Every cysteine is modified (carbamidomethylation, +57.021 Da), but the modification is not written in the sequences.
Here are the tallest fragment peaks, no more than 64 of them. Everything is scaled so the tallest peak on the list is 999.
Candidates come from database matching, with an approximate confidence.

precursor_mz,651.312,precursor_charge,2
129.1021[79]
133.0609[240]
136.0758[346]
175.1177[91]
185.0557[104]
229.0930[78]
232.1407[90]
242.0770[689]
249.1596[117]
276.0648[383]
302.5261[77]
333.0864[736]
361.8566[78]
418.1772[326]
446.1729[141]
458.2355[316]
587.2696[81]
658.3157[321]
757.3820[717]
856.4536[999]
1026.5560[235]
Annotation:
mz,ion
175.12,y1 +R
232.14,y2 +G
458.24,y4 +PE
658.32,y6 +AE
757.38,y7 +V
856.45,y8 +V
1026.56,y10 +GI
276.06,b2 +DC
333.09,b3 +G
446.17,b4 +I
418.18,a4
Sequence: DCGIVVAEPEGR
P(correct): 0.99
Formula: C53H88N16O20S
Intensity explained: 70%
Bonds covered: 8 of 11

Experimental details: Source organism: Microbacterium sp. Cleavage enzyme: trypsin. The instrument was Q Exactive HF.